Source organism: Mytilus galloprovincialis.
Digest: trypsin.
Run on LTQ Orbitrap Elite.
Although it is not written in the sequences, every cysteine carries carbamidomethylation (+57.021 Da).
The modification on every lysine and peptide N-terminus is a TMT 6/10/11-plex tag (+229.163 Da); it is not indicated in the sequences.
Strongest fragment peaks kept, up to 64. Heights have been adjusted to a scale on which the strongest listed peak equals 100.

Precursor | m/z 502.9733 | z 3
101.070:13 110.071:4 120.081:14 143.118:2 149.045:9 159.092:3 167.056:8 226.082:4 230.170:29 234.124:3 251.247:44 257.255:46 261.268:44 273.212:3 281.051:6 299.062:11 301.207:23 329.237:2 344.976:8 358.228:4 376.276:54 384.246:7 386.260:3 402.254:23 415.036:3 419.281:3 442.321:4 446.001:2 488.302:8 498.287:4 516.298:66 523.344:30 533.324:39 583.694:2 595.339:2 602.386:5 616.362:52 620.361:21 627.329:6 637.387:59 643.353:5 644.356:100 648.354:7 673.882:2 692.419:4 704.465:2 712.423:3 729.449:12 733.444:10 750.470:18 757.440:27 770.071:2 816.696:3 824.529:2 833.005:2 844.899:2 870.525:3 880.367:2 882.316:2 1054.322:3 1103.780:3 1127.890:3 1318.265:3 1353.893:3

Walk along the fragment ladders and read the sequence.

A precursor at m/z 502.9733 with charge 3+ means a neutral mass of 1505.898 Da.

Starting from water plus a proton (19.018), the y series reads from the C-terminus:
y1 376.276: +357.258 = K(+229.16)
y2 523.344: +147.068 = F
y3 637.387: +114.043 = N
y4 750.470: +113.083 = L/I
What is left from the last y ion to MH+: 756.44 = an open gap

Here is the b series, read from the N-terminus and starting from a proton (1.007):
b1 301.207: +300.200 = A with the terminal +229.16
b2 402.254: +101.047 = T
b3 516.298: +114.044 = N
b4 644.356: +128.058 = Q
b5 757.440: +113.084 = L/I
b6 870.525: +113.085 = L/I
The gap from the last b ion to the whole peptide (MH+, less water) is 618.37, which corresponds to an open gap

Peptide: ATNQLLNFK | calculated mass: 1505.897 Da. Telling L from I takes more than these masses.

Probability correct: 0.99
Peak identities: 101.07 is immonium Q; 120.08 is immonium F; 230.17 is whole tag; 273.21 is a1; 301.21 is b1; 376.28 is y1; 384.25 is b2-18; 402.25 is b2; 488.30 is a3; 498.29 is b3-18; 516.30 is b3; 523.34 is y2; 595.34 is y8-17^2; 616.36 is a4; 620.36 is y3-17; 627.33 is b4-17; 637.39 is y3; 644.36 is b4; 729.45 is a5; 733.44 is y4-17; 750.47 is y4; 757.44 is b5; 870.53 is b6